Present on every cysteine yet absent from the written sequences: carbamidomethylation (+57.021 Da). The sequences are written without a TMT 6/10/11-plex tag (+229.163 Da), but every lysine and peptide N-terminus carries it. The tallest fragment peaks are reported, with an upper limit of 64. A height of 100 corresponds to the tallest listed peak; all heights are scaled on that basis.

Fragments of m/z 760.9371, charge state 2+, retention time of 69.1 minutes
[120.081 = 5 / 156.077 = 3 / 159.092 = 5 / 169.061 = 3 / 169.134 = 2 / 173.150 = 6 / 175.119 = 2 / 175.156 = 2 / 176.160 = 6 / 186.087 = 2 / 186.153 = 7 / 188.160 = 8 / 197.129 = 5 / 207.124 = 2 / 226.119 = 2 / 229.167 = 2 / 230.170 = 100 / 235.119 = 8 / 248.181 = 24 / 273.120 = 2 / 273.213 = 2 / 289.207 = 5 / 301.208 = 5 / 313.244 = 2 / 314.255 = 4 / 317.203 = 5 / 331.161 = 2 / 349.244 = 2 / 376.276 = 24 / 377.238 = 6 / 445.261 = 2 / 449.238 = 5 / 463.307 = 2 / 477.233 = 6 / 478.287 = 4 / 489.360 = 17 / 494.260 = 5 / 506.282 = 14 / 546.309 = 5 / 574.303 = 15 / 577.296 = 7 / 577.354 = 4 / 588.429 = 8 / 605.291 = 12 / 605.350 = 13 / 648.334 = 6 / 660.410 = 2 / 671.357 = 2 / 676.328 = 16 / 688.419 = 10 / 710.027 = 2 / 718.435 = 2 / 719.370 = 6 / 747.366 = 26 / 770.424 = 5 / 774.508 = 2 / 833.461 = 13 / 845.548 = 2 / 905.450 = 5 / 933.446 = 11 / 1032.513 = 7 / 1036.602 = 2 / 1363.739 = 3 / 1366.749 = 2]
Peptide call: SCQAAWVLK 99%
Modifications: only the fixed ones
Molecular formula: C63[13C]8H115N15[15N]2O17S
Monoisotopic mass: 1519.8587 Da
Precursor mass error: +0.6 ppm
Backbone bonds with an ion: 8 of 8
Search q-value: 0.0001
From protein: Long-chain fatty acid transport protein 5 (Slc27a5, Q4LDG0)
Species: Mus musculus
Marked peaks: 376.276 = y1, 489.360 = y2, 588.429 = y3, 774.508 = y4, 845.548 = y5, 317.203 = b1, 477.233 = b2, 605.291 = b3, 676.328 = b4, 747.366 = b5, 933.446 = b6, 1032.513 = b7, 289.207 = a1, 449.238 = a2, 577.296 = a3, 648.334 = a4, 719.370 = a5, 905.450 = a6, 159.092 = imm W, 230.170 = cleaved tag
Looks chimeric with: FEVIDKPQS/2 at m/z 760.94, with 331.161 = y3, 506.282 = b2, 605.350 = b3, 688.419 = y4, 718.435 = b4, 833.461 = b5

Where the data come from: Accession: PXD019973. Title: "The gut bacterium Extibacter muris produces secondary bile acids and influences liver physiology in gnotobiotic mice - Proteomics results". Biological source: Mus musculus. Conditions of this sample: material: liver. The proteins had been digested by trypsin. Data acquired on Q Exactive HF.